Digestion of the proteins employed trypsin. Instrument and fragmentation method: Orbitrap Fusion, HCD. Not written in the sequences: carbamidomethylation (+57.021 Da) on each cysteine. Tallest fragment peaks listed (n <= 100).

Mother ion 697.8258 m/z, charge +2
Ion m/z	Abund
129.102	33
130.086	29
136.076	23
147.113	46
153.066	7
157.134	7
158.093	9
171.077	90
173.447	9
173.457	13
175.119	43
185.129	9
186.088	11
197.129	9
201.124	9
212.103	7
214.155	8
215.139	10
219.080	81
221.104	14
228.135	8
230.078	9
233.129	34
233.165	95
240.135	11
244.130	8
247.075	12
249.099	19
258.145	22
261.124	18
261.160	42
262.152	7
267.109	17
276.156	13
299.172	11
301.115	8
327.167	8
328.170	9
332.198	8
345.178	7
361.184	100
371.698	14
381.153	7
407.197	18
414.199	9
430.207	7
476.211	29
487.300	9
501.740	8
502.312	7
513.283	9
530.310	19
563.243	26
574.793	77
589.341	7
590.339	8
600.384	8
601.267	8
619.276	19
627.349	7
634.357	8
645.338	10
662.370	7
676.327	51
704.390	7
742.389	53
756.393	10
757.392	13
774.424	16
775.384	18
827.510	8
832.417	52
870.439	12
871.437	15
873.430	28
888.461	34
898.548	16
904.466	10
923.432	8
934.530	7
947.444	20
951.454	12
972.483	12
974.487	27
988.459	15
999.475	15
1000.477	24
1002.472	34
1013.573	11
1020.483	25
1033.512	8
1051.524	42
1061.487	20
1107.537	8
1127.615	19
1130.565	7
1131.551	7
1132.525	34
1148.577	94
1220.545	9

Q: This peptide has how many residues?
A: Number of residues: 11.

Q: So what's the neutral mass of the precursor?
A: The m/z less the proton mass (1.00728), all multiplied by 2, is 1393.637 Da.

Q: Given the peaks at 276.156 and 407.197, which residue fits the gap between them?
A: The difference is 131.041, which corresponds to methionine (M), residue mass 131.040.

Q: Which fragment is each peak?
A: 147.113 = y1+ | 276.156 = y2+ | 407.197 = y3+ | 619.276 = y5+ | 775.384 = y6+ | 888.461 = y7+ | 1051.524 = y8+ | 1148.577 = y9+ | 574.793 = y9++ | 247.075 = b2+ | 873.430 = b7+ | 988.459 = b8+ | 129.102 = y1-H2O+ | 130.086 = y1-NH3+ | 258.145 = y2-H2O+ | 601.267 = y5-H2O+ | 871.437 = y7-NH3+ | 1033.512 = y8-H2O+ | 1130.565 = y9-H2O+ | 1131.551 = y9-NH3+ | 219.080 = a2+ | 530.310 = int PYIR | 742.389 = int PYIRPD | 136.076 = Imm-Y

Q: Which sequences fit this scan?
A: DMPYIRPDMEK, probability 0.99

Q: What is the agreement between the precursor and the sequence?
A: Expected m/z 697.8258; deviation 0.0 ppm.

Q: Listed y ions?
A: y1, y2, y3, y5, y6, y7, y8 and y9.